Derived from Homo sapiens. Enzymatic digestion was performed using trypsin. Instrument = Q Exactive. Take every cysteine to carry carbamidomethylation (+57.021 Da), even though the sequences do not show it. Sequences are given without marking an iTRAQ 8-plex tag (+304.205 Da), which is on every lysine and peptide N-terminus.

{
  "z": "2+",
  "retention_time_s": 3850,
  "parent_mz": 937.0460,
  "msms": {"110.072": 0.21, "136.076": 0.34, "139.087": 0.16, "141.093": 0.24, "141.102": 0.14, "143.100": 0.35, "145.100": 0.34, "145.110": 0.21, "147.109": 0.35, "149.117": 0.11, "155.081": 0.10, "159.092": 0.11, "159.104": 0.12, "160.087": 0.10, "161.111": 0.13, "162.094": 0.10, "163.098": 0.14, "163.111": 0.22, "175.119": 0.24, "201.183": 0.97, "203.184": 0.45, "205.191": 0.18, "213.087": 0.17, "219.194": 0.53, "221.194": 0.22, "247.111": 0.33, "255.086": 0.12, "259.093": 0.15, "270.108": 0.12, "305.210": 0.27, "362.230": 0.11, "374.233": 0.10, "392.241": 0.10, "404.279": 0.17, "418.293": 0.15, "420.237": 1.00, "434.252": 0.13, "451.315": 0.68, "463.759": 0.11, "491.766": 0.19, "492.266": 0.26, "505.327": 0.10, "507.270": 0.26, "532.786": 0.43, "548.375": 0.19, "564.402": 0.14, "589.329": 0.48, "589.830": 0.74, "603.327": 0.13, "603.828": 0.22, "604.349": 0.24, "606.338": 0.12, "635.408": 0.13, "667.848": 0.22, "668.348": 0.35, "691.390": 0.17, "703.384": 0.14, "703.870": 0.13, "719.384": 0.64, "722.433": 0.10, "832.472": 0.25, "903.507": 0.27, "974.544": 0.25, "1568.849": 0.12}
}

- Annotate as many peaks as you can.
  451.315 (y1 +K); 564.402 (y2 +L); 420.237 (b1 +D); 604.349 (b3 +LA); 719.384 (b4 +D); 832.472 (b5 +L); 903.507 (b6 +A); 974.544 (b7 +A); 392.241 (a1); 505.327 (a2); 691.390 (a4); 136.076 (Y immonium); 305.210 (whole tag)

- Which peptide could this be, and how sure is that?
  #1 DLADLAAYTALK [0.99]

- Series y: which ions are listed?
  y1 and y2.

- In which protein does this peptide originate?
  Laminin subunit alpha-5 (LAMA5, O15230), residues 2752 to 2763.